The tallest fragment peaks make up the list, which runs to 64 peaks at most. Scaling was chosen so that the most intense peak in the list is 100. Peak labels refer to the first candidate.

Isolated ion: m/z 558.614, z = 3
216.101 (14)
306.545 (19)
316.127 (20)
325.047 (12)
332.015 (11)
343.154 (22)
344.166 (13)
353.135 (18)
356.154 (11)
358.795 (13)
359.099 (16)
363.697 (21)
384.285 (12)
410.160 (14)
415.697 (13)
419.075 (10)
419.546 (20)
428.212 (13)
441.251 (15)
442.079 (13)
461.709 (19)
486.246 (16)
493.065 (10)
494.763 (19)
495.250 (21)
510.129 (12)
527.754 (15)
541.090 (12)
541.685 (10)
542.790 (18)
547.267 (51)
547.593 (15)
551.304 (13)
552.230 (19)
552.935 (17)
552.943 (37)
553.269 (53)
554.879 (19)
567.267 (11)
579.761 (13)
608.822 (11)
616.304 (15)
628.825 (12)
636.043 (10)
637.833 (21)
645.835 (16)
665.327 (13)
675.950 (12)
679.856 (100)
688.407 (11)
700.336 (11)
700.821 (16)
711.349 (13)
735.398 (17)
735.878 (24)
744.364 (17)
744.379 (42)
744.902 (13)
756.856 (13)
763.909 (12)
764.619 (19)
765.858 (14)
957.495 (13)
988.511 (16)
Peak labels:
316.13: b2
486.25: y8-NH3++
494.76: y8++
542.79: y9-NH3++
551.30: y9++
552.94: precursor-NH3+++
608.82: y10++
679.86: y12++
688.41: y5
700.34: b12++
744.38: y13++
988.51: y8
Candidate peptides:
  WEAADLGNEERKQK (confidence 0.99)
Monoisotopic mass: 1672.8169 Da | Explained intensity: 25% | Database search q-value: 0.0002 | Taxon: Mus musculus | Stretches of unproven order: G7-E9, E10-K12, Q13-K14

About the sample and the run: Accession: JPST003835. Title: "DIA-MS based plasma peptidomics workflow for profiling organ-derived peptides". The biological material was derived from Mus musculus. Recorded for this sample: material: kidney; extract: endogenous peptide extract. Note that the peptides were measured with no protease digestion. Instrument | timsTOF HT.